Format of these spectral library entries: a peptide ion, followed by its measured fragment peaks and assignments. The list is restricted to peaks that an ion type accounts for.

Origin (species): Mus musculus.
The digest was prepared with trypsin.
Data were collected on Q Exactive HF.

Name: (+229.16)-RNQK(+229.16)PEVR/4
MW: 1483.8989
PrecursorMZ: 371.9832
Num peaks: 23
101.071 8 immonium Q
112.088 10 immonium R-NH3
158.093 14 y1-NH3
175.119 48 y1
193.640 8 b1^2
199.108 8 int. PE-CO
227.103 19 int. PE
230.170 100 whole tag
242.148 9 b2-NH3^2
250.661 6 b2^2
257.161 11 y2-NH3
274.188 64 y2
329.216 7 b4^3
385.219 6 y3-H2O
403.231 10 y3
404.581 18 b6^3
483.255 6 y4-NH3
483.288 15 b2-NH3
484.807 8 b4-NH3^2
500.282 43 y4
500.316 17 b2
611.347 9 b3-NH3
628.374 14 b3
Confidence: 0.99

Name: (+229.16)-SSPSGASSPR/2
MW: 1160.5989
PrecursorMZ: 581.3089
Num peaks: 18
112.087 30 immonium R-NH3
158.092 25 y1-NH3
175.119 73 y1
230.171 100 whole tag
255.145 65 y2-NH3
272.172 27 y2
289.207 16 a1
317.202 26 b1
376.240 20 a2
404.234 30 b2
645.344 30 b5
688.380 19 a6
716.382 30 b6
758.383 30 y8
803.409 17 b7
845.411 16 y9
862.449 17 a8
890.440 16 b8
Confidence: 0.99

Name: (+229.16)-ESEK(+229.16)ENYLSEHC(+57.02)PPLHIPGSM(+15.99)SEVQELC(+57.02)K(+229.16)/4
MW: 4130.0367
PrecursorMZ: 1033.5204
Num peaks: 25
110.072 100 immonium H
230.170 50 whole tag
308.197 25 int. PPL
376.276 36 y1
445.256 39 int. PPLH
536.307 55 y2
558.341 14 int. PPLHI
588.320 14 b6^2
602.310 11 b11^3
649.392 43 y3
655.654 22 b12^3
669.852 22 b7^2
688.004 11 b13^3
726.394 24 b8^2
769.910 23 b9^2
778.434 37 y4
825.427 15 b10-H2O^2
834.432 64 b10^2
889.467 39 y5-NH3
902.962 41 b11^2
906.494 37 y5
982.977 43 b12^2
1005.563 22 y6
1136.573 12 b15^2
1545.780 32 y12-CH4SO
Confidence: 0.99

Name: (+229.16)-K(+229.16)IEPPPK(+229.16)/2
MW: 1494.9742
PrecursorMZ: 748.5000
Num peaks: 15
230.171 100 whole tag
376.276 34 y1
463.808 15 b4^2
473.329 32 y2
559.434 21 a1
570.383 49 y3
587.430 61 b1
667.436 84 y4
672.520 11 a2
700.513 20 b2
778.470 12 y5-H2O
796.475 6 y5
801.560 20 a3
829.557 62 b3
926.614 11 b4
Confidence: 0.98